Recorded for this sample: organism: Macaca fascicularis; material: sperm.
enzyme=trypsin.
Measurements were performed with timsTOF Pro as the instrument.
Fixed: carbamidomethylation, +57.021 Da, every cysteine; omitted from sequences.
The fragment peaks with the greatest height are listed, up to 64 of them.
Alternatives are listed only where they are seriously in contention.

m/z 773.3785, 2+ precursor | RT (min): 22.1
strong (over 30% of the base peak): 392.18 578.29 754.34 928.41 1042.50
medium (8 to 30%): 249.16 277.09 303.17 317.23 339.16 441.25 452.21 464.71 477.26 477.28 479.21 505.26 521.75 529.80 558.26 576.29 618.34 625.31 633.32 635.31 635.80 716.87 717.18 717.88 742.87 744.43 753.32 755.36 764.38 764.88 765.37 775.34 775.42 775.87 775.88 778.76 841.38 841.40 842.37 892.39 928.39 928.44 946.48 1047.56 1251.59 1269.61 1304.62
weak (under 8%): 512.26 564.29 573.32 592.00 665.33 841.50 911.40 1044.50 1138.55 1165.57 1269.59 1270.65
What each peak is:
303.17 y2
625.31 y5
754.34 y6
841.40 y7
928.41 y8
464.71 y8(2+)
1269.61 y11
635.31 y11(2+)
392.18 b3
505.26 b4
618.34 b5
911.40 y8-17
1251.59 y11-18
249.16 a2
764.38 prec-18(2+)
764.88 prec-17(2+)
Best hit: IYDILSSENAHQR
Certainty: 0.99
Share of listed intensity explained: 38%; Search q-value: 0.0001